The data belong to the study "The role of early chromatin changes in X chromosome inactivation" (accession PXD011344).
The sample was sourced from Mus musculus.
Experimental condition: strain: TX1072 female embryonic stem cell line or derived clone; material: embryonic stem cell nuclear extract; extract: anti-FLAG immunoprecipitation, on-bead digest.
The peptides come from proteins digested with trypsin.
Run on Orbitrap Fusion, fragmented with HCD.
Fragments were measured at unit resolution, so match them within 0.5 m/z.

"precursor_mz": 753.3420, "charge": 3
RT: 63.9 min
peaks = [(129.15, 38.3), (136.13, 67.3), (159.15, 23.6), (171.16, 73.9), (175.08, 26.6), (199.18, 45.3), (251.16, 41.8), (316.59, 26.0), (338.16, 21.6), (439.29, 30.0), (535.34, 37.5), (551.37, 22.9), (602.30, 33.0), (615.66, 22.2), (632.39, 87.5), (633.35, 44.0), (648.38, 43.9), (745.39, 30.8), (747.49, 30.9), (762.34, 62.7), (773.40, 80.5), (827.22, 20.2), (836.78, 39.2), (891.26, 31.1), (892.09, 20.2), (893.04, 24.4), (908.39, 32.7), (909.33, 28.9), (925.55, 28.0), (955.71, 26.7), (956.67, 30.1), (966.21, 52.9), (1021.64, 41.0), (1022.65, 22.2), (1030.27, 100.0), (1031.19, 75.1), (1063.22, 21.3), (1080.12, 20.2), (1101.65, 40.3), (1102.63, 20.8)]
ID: GYHDIVECLAEHGADLN[+0.9840]ASDK (45%)
Observed mass: 2257.004 Da
Peaks accounted for: 129.15 = y1-H2O; 136.13 = imm Y; 175.08 = y3 2+; 535.34 = y5; 551.37 = b10 2+; 615.66 = b11 2+; 648.38 = y6; 747.49 = precursor-H2O 3+; 836.78 = y16 2+; 891.26 = y9; 892.09 = y9 M+1; 955.71 = b18 2+